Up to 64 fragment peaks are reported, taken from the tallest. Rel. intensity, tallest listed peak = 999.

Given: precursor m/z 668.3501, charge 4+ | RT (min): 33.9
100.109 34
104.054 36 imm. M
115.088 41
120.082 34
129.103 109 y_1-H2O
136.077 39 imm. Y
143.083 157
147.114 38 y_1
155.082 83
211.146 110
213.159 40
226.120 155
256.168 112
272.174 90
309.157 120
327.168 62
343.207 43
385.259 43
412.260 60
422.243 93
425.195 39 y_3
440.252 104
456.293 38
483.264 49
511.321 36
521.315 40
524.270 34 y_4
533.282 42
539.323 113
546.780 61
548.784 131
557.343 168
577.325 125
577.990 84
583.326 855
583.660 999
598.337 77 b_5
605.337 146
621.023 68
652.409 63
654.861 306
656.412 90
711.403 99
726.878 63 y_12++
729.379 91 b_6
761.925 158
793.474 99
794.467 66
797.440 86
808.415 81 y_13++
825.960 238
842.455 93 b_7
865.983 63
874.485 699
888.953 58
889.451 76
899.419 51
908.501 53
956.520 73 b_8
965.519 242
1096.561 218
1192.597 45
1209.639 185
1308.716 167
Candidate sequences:
#1 VVRQDMLNVYDVLLHDHVVM(+15.99)MK (prob. 45%)
#2 VVRQDMLNVYDVLLHDHVVMM(+15.99)K (prob. 45%)
Neutral mass: 2669.371 Da
Probable second peptide in the scan: AALPGATIVLMGDHVTALPR/3 at m/z 668.38, with b_2 143.08, b_3 256.17, y_2 272.17, y_3 385.26, y_5 557.34, y_6 656.41, y_7 793.47, y_8 908.50, y_12 1308.72

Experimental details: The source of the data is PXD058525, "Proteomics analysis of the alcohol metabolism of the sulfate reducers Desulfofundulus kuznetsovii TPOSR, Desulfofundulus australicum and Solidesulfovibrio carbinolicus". Sample details: material: cells; genotype: wild type; treatment: electron donor: ethanol; dose: 20 mM; medium: sulfate basal medium with cobalt and vitamin B12; time: mid-exponential phase. Protein cleavage by trypsin. Mass spectrometer Orbitrap Exploris 480, fragmentation HCD.